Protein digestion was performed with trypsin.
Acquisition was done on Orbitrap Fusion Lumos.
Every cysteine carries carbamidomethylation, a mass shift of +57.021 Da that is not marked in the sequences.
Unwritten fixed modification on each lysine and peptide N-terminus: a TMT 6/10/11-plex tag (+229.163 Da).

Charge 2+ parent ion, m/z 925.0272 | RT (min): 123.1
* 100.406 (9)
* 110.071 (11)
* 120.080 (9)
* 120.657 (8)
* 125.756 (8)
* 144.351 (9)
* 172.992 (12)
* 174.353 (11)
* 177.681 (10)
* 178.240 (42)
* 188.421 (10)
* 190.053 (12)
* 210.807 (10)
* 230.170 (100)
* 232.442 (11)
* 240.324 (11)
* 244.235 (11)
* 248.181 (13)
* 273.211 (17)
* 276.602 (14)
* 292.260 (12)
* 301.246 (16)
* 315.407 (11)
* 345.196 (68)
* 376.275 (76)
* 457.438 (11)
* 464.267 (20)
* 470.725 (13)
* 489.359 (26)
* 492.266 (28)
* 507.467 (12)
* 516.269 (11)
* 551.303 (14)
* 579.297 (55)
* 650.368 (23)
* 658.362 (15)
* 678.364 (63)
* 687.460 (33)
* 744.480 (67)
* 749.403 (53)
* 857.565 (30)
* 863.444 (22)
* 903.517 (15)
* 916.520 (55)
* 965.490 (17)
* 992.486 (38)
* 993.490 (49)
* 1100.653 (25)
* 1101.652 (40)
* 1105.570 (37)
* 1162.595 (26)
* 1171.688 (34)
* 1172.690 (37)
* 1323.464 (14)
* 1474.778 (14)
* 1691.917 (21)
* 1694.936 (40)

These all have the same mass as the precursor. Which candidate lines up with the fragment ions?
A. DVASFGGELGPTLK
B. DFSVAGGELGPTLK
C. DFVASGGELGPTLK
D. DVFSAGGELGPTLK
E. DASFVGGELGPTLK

B

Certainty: 99%
Peak annotations: 376.275 -> y(1)+; 489.359 -> y(2)+; 687.460 -> y(4)+; 744.480 -> y(5)+; 857.565 -> y(6)+; 1100.653 -> y(9)+; 1171.688 -> y(10)+; 345.196 -> b(1)+; 492.266 -> b(2)+; 579.297 -> b(3)+; 678.364 -> b(4)+; 749.403 -> b(5)+; 863.444 -> b(7)+; 992.486 -> b(8)+; 1105.570 -> b(9)+; 1162.595 -> b(10)+; 464.267 -> a(2)+; 551.303 -> a(3)+; 650.368 -> a(4)+; 916.520 -> parent-NH3++; 120.080 -> F immonium; 230.170 -> intact tag; 1172.690 -> y(10)+ iso1